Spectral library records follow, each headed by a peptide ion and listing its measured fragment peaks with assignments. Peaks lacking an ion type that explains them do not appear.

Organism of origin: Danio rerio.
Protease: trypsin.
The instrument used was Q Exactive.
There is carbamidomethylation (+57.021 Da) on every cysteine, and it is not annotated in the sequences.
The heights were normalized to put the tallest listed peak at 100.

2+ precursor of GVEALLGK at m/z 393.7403
72.081|85 [imm V]
84.045|8 [imm E-18]
84.081|15 [imm K-17]
86.097|94 [imm L/I]
102.055|6 [imm E]
129.102|100 [a2]
130.086|12 [y1-17]
147.113|24 [y1]
157.097|17 [b2]
171.113|6 [internal-LG]
186.123|4 [y2-18]
187.108|9 [y2-17]
199.181|5 [internal-LL-28]
201.087|6 [internal-EA]
201.123|12 [internal-VE-28]
204.134|19 [y2]
227.175|3 [internal-LL]
229.117|4 [internal-VE]
314.171|10 [internal-EAL]
317.218|13 [y3]
430.301|5 [y4]
501.340|7 [y5]
630.382|9 [y6]
Conf.: 0.99

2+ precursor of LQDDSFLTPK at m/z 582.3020
84.045|11 [imm Q-17]
84.081|15 [imm K-17]
86.097|100 [imm L/I]
101.071|8 [imm Q]
120.081|39 [imm F]
129.102|22 [y1-18]
130.086|10 [y1-17]
147.113|19 [y1]
187.144|4 [internal-LT-28]
197.128|12 [internal-LT-18]
215.138|9 [internal-LT]
216.099|5 [internal-QD-28]
225.122|8 [b2-17]
226.154|6 [y2-18]
242.150|9 [b2]
244.093|6 [internal-QD]
244.165|19 [y2]
345.212|8 [y3]
516.754|3 [y9-18^2+]
692.394|3 [y6]
807.424|3 [y7]
922.453|11 [y8]
1033.479|3 [y9-17]
Conf.: 0.99

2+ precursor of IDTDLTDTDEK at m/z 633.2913
102.055|38 [imm E]
129.102|100 [y1-18]
130.086|33 [y1-17]
147.112|71 [y1]
201.123|51 [a2]
229.117|49 [b2]
258.145|17 [y2-18]
373.179|14 [y3-18]
492.230|15 [y4]
607.255|15 [y5]
708.305|29 [y6]
821.382|17 [y7]
936.399|20 [y8]
1037.476|18 [y9]
1152.478|12 [y10]
Conf.: 0.99